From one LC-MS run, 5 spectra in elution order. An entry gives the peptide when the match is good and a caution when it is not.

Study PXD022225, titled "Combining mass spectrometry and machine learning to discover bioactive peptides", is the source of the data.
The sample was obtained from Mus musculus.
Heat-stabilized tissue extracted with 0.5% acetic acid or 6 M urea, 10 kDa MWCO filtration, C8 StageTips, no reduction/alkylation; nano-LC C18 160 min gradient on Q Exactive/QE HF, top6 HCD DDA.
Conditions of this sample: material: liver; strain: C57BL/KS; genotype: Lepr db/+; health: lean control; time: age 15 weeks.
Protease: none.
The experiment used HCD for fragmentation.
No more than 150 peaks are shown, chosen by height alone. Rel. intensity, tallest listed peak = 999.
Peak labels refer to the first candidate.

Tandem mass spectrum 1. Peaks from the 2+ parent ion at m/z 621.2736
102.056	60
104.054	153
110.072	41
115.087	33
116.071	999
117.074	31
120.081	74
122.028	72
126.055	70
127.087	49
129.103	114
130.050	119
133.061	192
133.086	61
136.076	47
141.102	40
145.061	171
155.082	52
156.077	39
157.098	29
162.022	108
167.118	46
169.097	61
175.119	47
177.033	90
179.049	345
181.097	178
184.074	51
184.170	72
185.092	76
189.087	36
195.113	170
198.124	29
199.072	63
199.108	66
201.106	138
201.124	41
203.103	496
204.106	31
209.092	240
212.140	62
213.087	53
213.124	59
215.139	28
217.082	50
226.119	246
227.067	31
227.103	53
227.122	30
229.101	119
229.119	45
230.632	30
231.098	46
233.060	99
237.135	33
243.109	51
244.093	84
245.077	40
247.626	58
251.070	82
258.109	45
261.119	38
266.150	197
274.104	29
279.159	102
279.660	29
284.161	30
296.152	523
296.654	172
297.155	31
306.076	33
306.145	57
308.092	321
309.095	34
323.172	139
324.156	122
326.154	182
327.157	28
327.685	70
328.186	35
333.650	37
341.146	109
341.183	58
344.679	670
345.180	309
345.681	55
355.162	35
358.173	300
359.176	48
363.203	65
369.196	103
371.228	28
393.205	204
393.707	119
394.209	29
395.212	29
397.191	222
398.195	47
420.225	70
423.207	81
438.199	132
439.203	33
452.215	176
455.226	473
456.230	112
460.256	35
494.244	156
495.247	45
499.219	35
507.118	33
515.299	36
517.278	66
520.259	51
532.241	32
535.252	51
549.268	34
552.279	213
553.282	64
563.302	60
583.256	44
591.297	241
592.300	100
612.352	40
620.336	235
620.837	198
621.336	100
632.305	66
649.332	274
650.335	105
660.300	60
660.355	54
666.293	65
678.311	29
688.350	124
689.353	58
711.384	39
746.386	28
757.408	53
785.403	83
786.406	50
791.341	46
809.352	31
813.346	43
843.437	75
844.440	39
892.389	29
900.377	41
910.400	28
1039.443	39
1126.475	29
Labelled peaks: 116.07 y1 +P; 203.10 y2 +S; 227.10 b2 +EP; 324.16 b3 +P; 678.31 b6 +PEQ; 809.35 b7 +M; 910.40 b8 +T; 1039.44 b9 +E; 1126.48 b10 +S; 185.09 y2-H2O; 900.38 y8-H2O; 209.09 b2-H2O; 306.15 b3-H2O; 532.24 b5-H2O; 660.30 b6-H2O; 791.34 b7-H2O; 892.39 b8-H2O; 102.06 a1; 199.11 a2; 355.16 int. PEQ; 452.22 int. PPEQ; 549.27 int. PPPEQ; 583.26 int. PPEQM; 104.05 Imm-M; 117.07 y1+i; 204.11 y2+i
Possible sequences:
* EPPPEQMTESP, fairly high
Mods: none
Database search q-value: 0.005
Protein's organism: Mus musculus

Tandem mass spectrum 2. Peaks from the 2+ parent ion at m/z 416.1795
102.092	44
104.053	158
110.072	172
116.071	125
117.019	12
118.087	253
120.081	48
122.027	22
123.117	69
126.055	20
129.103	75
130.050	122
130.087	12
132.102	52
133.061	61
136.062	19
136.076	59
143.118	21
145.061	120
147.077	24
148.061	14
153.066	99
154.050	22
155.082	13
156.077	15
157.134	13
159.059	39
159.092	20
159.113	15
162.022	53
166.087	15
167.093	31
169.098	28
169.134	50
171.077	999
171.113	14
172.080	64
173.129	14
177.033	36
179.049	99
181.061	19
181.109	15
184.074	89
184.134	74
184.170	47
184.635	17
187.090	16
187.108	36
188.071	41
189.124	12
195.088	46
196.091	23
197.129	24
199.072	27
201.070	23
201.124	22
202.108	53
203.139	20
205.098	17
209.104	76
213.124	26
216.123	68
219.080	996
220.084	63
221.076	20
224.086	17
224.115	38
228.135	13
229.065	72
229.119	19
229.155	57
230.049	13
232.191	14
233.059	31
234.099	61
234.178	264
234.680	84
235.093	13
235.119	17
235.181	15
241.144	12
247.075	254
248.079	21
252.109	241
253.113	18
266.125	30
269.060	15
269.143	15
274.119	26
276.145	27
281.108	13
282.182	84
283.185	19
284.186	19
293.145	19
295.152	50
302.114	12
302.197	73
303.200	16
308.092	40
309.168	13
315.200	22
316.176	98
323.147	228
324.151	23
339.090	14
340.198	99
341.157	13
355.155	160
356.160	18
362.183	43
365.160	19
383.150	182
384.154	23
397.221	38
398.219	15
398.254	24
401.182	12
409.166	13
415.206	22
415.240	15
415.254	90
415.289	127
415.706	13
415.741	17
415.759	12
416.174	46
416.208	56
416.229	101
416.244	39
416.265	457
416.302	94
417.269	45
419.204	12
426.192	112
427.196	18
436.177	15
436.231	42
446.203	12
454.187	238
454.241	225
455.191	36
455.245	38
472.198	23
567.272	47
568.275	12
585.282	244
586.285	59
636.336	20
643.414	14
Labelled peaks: 132.10 y1 +I; 203.14 y2 +A; 340.20 y3 +H; 397.22 y4 +G; 454.24 y5 +G; 585.28 y6 +M; 293.15 y6^2; 247.08 b2 +DM; 229.07 b2-H2O; 219.08 a2; 252.11 int. GGH; 266.13 int. GHA; 323.15 int. GGHA; 383.15 int. MGGH; 104.05 Imm-M; 110.07 Imm-H; 220.08 a2+i; 248.08 b2+i; 253.11 int. GGH+i; 324.15 int. GGHA+i; 384.15 int. MGGH+i; 455.25 y5+i; 586.29 y6+i
Possible sequences:
* DMMGGHAI, high
Mods: none
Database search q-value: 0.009
Protein's organism: Mus musculus

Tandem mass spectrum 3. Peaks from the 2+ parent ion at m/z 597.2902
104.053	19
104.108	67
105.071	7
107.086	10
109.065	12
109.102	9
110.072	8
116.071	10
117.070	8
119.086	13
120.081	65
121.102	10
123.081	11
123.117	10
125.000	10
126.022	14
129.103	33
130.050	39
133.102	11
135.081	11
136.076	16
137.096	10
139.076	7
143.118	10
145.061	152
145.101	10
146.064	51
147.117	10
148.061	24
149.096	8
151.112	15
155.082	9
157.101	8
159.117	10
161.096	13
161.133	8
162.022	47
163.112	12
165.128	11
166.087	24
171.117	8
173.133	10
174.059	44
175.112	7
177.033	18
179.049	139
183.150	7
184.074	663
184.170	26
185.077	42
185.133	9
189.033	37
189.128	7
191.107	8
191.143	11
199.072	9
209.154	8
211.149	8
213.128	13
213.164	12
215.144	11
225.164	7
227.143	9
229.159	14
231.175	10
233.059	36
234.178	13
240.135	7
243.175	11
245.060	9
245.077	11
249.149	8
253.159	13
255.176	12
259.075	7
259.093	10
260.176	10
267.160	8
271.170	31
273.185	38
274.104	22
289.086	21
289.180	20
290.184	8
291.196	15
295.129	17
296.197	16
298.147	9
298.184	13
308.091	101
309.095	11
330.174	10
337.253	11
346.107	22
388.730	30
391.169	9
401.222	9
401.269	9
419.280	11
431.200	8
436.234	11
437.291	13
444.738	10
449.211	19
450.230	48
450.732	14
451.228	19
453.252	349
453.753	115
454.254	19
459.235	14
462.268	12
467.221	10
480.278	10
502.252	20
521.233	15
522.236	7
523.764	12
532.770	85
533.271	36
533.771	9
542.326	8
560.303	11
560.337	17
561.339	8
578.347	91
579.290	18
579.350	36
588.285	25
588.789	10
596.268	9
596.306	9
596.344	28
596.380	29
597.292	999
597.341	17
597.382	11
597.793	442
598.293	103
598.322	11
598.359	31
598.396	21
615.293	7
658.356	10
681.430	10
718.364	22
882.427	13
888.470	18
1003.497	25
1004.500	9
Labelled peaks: 148.06 y1 +E; 295.13 y2 +F; 579.29 y4 +QR; 453.25 y7^2 +GLR; 174.06 b1 +(+42.01)-M; 289.09 b2 +D; 346.11 b3 +G; 615.29 b5 +LR; 450.23 b7^2 +QR; 523.76 b8^2 +F; 130.05 y1-H2O; 718.36 y5-NH3; 888.47 y7-NH3; 444.74 y7-NH3^2; 1003.50 y8-NH3; 502.25 y8-NH3^2; 882.43 b7-NH3; 588.29 precursor-H2O^2; 597.29 precursor^2; 104.05 Imm-M; 120.08 Imm-F; 450.73 b7^2+i; 453.75 y7^2+i; 454.25 y7^2+2i; 588.79 precursor-H2O^2+i; 597.79 precursor^2+i; 598.29 precursor^2+2i; 1004.50 y8-NH3+i
Possible sequences:
* (+42.01)-MDGLRQRFE, fairly high
Mods: acetylation on the N-terminus
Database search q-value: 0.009
Protein's organism: Mus musculus

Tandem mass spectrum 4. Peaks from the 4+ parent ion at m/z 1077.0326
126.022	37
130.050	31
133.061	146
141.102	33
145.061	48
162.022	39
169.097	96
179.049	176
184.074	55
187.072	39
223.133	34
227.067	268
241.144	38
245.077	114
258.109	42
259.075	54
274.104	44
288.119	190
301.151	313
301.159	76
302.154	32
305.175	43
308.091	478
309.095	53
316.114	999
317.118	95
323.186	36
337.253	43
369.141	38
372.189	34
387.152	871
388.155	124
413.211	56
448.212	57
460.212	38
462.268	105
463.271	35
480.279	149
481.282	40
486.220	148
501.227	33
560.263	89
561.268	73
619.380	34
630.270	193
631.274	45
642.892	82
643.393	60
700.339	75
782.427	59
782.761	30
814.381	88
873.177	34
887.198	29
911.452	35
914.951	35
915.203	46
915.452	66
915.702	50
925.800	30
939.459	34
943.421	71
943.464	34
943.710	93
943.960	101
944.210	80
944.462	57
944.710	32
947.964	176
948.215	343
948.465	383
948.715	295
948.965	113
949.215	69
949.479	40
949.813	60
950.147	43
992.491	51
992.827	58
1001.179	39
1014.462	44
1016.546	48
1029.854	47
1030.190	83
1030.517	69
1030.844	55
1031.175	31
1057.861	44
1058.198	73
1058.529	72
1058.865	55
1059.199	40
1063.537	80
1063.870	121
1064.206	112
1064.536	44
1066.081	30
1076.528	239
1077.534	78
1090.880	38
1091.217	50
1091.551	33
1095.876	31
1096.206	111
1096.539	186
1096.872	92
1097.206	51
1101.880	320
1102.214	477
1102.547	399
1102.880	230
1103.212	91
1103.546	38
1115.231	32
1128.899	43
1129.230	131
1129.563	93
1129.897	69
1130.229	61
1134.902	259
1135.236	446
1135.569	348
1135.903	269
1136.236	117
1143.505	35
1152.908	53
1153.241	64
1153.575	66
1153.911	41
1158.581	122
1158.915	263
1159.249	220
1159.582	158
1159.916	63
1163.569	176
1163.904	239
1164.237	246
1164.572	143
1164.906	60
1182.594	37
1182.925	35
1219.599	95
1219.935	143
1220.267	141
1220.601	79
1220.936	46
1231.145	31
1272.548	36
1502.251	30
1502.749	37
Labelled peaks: none
Possible sequences: unknown

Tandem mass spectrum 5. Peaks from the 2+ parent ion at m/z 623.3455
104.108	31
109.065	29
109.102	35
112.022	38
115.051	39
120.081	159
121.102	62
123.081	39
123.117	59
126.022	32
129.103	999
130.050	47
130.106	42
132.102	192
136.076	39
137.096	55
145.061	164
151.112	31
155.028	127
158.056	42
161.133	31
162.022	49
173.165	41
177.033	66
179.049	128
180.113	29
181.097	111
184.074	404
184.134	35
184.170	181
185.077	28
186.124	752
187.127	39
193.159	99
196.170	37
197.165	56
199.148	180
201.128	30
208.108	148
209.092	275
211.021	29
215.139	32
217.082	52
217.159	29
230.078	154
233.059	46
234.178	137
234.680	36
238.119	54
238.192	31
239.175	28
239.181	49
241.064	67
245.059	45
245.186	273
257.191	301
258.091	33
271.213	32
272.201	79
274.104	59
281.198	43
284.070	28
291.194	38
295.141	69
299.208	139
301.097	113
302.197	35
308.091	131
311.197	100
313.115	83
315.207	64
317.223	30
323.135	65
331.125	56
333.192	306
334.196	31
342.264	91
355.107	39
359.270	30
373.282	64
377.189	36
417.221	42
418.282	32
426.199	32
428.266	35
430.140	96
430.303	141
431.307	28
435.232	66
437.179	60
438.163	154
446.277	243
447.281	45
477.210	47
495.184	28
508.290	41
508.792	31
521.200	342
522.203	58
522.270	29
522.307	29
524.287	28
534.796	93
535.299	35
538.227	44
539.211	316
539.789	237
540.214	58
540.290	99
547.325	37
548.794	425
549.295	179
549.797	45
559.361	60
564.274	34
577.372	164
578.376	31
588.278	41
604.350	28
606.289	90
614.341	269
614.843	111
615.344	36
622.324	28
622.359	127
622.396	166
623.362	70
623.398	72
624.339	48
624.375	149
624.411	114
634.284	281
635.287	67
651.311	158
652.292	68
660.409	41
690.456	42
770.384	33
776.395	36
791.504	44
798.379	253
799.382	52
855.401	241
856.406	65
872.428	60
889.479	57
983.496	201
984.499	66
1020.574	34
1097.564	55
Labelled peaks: 132.10 y1 +I; 245.19 y2 +I; 373.28 y3 +K; 430.30 y4 +G; 577.37 y5 +F; 690.46 y6 +I; 791.50 y7 +T; 1020.57 y10 +GGD; 208.11 b2-H2O; 209.09 b2-NH3; 323.14 b4-NH3; 437.18 b5-H2O; 438.16 b5-NH3; 538.23 b6-H2O; 539.21 b6-NH3; 651.31 b7-H2O; 652.29 b7-NH3; 798.38 b8-H2O; 855.40 b9-H2O; 983.50 b10-H2O; 1097.56 b11-NH3; 548.79 b11-H2O^2; 614.34 precursor-H2O^2; 230.08 int. GGD; 274.10 int. GDT; 299.21 int. GKI; 331.13 int. GGDT; 333.19 int. FGK; 446.28 int. IFGK; 120.08 Imm-F; 334.20 int. FGK+i; 431.31 y4+i; 447.28 int. IFGK+i; 540.21 b6-NH3+i; 549.30 b11-H2O^2+i; 549.80 b11-H2O^2+2i; 578.38 y5+i; 614.84 precursor-H2O^2+i; 615.34 precursor-H2O^2+2i; 799.38 b8-H2O+i; 856.41 b9-H2O+i; 984.50 b10-H2O+i
Possible sequences:
* QPGGDTIFGKII, high
Mods: none
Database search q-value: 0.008
Protein's organism: Mus musculus